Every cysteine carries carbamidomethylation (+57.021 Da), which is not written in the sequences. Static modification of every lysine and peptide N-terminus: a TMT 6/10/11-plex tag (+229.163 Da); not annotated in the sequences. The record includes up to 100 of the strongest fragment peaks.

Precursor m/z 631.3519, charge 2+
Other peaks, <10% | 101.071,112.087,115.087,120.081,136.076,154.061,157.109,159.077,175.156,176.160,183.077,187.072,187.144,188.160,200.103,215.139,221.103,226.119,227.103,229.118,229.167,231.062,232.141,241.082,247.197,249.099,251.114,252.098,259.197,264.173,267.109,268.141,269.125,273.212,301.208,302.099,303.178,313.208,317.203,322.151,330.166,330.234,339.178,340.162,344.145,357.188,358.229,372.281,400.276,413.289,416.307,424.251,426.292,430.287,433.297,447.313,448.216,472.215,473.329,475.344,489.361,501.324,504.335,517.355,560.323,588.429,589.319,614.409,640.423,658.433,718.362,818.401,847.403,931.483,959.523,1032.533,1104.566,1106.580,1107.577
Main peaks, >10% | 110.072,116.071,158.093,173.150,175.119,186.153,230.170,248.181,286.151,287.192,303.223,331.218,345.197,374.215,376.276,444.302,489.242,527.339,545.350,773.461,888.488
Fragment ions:
- 175.119: y1
- 303.178: y2
- 374.215: y3
- 489.242: y4
- 818.401: y7
- 931.483: y8
- 331.218: b1
- 444.302: b2
- 545.350: b3
- 658.433: b4
- 773.461: b5
- 888.488: b6
- 959.523: b7
- 157.109: y1-H2O
- 158.093: y1-NH3
- 286.151: y2-NH3
- 357.188: y3-NH3
- 472.215: y4-NH3
- 426.292: b2-H2O
- 527.339: b3-H2O
- 640.423: b4-H2O
- 303.223: a1
- 416.307: a2
- 517.355: a3
- 159.077: int DA-CO
- 187.072: int DA
- 187.144: int IT-CO
- 200.103: int AQ
- 215.139: int IT
- 229.118: int ID
- 231.062: int DD
- 302.099: int DDA
- 330.166: int TID
- 344.145: int IDD
- 101.071: imm(Q)
- 112.087: imm(R-NH3)
- 230.170: whole tag
Likeliest peptide: TITIDDAQR [0.99]
PTMs: only the fixed ones; Error: +1.2 ppm; Intensity explained: 62%; Organism: Emiliania huxleyi

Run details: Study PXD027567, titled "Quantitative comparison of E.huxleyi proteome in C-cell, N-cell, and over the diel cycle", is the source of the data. Origin (species): Emiliania huxleyi. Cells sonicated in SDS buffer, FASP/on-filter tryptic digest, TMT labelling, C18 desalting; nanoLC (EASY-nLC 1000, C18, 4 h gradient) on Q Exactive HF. Proteolysis was carried out with trypsin. Fragment spectra were generated by HCD and measured on Q Exactive HF.